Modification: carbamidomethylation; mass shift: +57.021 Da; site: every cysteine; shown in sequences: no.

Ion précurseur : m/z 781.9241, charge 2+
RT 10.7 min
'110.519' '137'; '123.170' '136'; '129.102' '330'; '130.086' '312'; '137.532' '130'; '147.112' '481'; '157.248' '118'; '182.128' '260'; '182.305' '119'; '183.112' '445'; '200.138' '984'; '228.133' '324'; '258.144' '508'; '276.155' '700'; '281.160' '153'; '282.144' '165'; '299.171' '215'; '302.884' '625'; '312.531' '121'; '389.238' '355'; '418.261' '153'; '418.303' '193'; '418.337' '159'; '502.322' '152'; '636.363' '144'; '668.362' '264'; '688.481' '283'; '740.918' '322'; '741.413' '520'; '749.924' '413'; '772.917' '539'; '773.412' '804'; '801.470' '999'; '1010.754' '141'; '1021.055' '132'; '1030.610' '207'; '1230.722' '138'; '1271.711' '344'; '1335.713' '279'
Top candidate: QVASM[Oxidation]TKPTTIIEK (firm)
Calculated monoisotopic mass: 1561.8385 Da
Intensity explained: 68%
Backbone bonds with an ion: 8 of 13
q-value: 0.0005
From protein: Fatty acid-binding protein, heart (Fabp3, P11404)
Location: 32-45
Organism: Mus musculus
Neutral mass: 1561.834 Da
Residues the ladder does not order: Q1-V2, S4-M5, T6-K7, P8-T10
Annotated peaks: 801.47 = y7; 200.14 = a2; 773.41 = precursor-NH3 2+; 276.16 = y2; 772.92 = precursor-H2O 2+; 258.14 = y2-H2O; 147.11 = y1; 749.92 = precursor-CH4SO 2+; 389.24 = y3; 1271.71 = y12-CH4SO; 129.10 = y1-H2O; 228.13 = b2; 130.09 = y1-NH3; 1335.71 = y12; 668.36 = y12 2+; 299.17 = b3; 1030.61 = y9; 282.14 = b3-NH3; 281.16 = b3-H2O; 502.32 = y4; 636.36 = y12-CH4SO 2+

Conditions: This one is from Mus musculus. Sample details: genotype: wild type; treatment: anti-DBT antibody pull-down. Enzymatic digestion was performed using trypsin. The measurements used Q Exactive as the mass spectrometer and HCD for fragmentation.